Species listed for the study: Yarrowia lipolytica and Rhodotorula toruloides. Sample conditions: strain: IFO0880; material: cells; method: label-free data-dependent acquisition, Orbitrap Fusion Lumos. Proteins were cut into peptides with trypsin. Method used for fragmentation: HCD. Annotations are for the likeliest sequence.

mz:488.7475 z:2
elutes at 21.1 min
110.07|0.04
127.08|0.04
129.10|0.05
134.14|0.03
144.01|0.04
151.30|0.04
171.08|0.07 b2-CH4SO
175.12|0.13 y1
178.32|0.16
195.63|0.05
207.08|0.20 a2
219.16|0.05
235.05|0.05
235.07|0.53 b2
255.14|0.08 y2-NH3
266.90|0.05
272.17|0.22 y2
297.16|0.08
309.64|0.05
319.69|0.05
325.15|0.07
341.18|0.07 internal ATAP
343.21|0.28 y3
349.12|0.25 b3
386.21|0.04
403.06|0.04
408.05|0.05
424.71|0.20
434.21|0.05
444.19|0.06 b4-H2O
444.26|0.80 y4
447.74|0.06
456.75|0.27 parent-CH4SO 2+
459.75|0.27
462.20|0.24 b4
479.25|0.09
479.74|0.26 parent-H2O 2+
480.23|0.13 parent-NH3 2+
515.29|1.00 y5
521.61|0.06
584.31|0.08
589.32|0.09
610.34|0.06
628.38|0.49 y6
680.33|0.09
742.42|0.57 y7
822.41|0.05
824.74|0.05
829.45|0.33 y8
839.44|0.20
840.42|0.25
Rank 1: M(ox)SNLATAPR, secure, 99%
Chemical formula: C39H69N13O14S; Monoisotopic mass: 975.4808 Da; Explained intensity: 70%; Bonds covered: 8 of 8; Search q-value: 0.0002; Measured neutral mass: 975.480 Da; Order not shown by the fragments: none